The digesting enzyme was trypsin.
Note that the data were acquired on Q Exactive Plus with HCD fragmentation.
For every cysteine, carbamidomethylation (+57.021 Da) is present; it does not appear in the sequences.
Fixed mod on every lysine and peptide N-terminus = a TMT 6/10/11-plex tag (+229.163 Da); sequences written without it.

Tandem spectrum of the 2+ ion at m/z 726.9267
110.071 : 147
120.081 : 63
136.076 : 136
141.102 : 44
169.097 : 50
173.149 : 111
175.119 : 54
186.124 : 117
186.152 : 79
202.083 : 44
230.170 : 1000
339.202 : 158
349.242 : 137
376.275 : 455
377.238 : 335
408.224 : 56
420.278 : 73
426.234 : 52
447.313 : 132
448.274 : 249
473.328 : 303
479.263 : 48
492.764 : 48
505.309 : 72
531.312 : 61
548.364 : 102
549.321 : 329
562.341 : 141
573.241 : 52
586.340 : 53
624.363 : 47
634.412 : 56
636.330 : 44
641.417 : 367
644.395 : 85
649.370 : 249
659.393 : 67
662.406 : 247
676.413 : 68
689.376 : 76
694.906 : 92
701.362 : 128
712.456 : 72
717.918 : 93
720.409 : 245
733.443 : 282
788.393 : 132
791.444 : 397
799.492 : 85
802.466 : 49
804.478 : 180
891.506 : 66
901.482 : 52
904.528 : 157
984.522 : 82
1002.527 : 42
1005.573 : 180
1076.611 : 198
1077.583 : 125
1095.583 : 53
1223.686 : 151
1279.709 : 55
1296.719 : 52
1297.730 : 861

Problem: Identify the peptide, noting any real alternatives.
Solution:
1. FATIAASGEK | 99%

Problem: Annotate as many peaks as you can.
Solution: 120.08 -> imm F, 230.17 -> tag ion, 349.24 -> a1, 376.28 -> y1, 377.24 -> b1, 420.28 -> a2, 448.27 -> b2, 531.31 -> b3-H2O, 549.32 -> b3, 562.34 -> y3, 634.41 -> a4, 644.40 -> b4-H2O, 649.37 -> y4, 662.41 -> b4, 717.92 -> precursor-H2O²⁺, 720.41 -> y5, 733.44 -> b5, 791.44 -> y6, 804.48 -> b6, 891.51 -> b7, 904.53 -> y7, 1005.57 -> y8, 1076.61 -> y9, 1077.58 -> b9

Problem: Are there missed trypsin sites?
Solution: No site was missed.

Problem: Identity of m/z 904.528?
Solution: Ion y7 is the peak at m/z 904.528: the last 7 residues (IAASGEK), charge 1+.